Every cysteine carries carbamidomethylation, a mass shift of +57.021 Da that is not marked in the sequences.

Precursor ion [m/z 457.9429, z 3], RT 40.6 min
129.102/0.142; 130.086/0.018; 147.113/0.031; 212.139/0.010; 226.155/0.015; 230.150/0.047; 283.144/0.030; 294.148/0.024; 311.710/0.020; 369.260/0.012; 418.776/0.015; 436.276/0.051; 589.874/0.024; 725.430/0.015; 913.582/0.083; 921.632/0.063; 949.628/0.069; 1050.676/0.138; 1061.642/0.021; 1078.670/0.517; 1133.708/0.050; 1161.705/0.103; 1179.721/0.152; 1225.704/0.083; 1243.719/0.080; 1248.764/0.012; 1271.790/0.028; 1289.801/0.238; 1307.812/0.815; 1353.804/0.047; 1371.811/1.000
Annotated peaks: 1371.811 p | 1078.670 b9 | 129.102 y1-H2O | 1050.676 a9 | 1161.705 b10-CH4SO | 1225.704 b10 | 949.628 b8 | 921.632 a8 | 230.150 y2-CH4SO | 147.113 y1 | 294.148 y2 | 1061.642 b9-NH3 | 311.710 b5²⁺ | 130.086 y1-NH3 | 418.776 b7²⁺ | 369.260 b3
Interpretation: RVIPRITIEM[Oxidation]K
Estimated probability: 99%
PTMs: oxidation on M10 | Elemental formula: C60H110N18O16S | Intensity explained: 58% | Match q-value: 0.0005 | Measured neutral mass: 1370.807 Da

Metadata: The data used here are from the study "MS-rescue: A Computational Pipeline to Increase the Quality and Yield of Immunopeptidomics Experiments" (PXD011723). Species of origin: Homo sapiens. Detergent lysis, W6/32 anti-HLA class I immunoprecipitation, acid elution, reversed-phase prefractionation pooled into two fractions (odd/even), nano-UPLC-MS/MS on Orbitrap Fusion Lumos, unspecific cleavage, label-free. Protease: none. Instrument used: Orbitrap Fusion Lumos.